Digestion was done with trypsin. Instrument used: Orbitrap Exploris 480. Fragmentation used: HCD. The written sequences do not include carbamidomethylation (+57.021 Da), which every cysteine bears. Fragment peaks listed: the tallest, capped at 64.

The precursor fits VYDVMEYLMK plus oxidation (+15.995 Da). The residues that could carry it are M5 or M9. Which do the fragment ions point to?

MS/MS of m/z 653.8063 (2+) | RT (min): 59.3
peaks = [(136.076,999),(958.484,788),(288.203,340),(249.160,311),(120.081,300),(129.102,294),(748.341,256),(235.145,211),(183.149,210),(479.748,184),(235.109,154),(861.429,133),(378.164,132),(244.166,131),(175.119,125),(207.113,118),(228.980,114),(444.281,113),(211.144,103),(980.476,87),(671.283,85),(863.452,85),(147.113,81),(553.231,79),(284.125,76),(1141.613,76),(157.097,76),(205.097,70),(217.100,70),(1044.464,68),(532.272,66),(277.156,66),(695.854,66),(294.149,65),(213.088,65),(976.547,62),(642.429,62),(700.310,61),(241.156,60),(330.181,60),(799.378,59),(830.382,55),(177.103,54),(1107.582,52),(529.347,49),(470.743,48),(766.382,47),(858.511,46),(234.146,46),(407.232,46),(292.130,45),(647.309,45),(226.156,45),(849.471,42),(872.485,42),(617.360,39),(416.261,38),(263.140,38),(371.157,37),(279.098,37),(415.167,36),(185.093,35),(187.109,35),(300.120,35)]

VYDVMEYLM[Oxidation]K, with M9 as the site. Putting the modification on M9 matches y_2 at 294.149 and y_3 at 407.232; putting it on M5 does not.

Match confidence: very strong, 99%
Labelled peaks: 129.102 is y_1-H2O, 136.076 is Imm-Y, 147.113 is y_1, 235.145 is a_2, 263.140 is b_2, 294.149 is y_2, 378.164 is b_3, 407.232 is y_3, 553.231 is int(EYLM[Oxidation]), 766.382 is y_6-CH4SO, 830.382 is y_6, 980.476 is y_8-CH4SO, 1044.464 is y_8